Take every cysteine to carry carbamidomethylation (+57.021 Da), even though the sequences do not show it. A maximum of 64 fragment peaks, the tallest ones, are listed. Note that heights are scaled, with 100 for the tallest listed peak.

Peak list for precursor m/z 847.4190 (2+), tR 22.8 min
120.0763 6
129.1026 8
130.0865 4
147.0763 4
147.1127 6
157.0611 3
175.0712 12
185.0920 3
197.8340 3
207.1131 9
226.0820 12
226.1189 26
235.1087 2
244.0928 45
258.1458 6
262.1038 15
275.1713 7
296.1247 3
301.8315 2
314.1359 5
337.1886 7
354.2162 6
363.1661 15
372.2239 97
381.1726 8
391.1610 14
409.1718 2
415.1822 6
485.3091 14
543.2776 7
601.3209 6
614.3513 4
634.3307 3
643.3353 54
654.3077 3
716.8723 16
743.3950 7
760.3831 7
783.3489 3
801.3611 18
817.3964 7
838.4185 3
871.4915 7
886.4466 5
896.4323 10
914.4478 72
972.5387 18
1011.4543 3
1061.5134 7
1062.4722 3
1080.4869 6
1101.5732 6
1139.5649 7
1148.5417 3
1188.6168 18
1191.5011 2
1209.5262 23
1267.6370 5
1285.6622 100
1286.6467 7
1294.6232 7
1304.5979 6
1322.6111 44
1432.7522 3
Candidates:
1) SSSFPSETKEEIPQK (99%)
Chemical formula: C73H116N18O28; Bond coverage: 13 of 14; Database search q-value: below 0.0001; Measured neutral mass: 1692.823 Da
Fragment ions:
- y1, 147.1127
- y2, 275.1713
- y3, 372.2239
- y4, 485.3091
- y5, 614.3513
- y6, 743.3950
- y7, 871.4915
- y8, 972.5387
- y9, 1101.5732
- y10, 1188.6168
- y11, 1285.6622
- y11(2+), 643.3353
- y12(2+), 716.8723
- y13(2+), 760.3831
- b2, 175.0712
- b3, 262.1038
- b4, 409.1718
- b10, 1080.4869
- b11, 1209.5262
- b12, 1322.6111
- y1-18, 129.1026
- y1-17, 130.0865
- y2-17, 258.1458
- y3-18, 354.2162
- y11-18(2+), 634.3307
- b2-18, 157.0611
- b3-18, 244.0928
- b4-18, 391.1610
- b10-18, 1062.4722
- b12-18, 1304.5979
- a2, 147.0763
- a12, 1294.6232
- precursor-18(2+), 838.4185
- int. PS, 185.0920
- int. SF-28, 207.1131
- int. PQ, 226.1189
- int. SF, 235.1087
- int. PSE-18, 296.1247
- int. PSE, 314.1359
- int. PSET, 415.1822
- int. PSETK, 543.2776

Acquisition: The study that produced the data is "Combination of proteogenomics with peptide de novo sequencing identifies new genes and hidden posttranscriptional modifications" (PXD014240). Sample origin: Sordaria macrospora. Recorded for this sample: strain: R19027 (wild type); genotype: wild type; genome: PRJNA391581; material: mycelium; time: 7 days; medium: BMM liquid medium; method: trypsin digestion, pH 8. Peptides were produced with trypsin as the protease.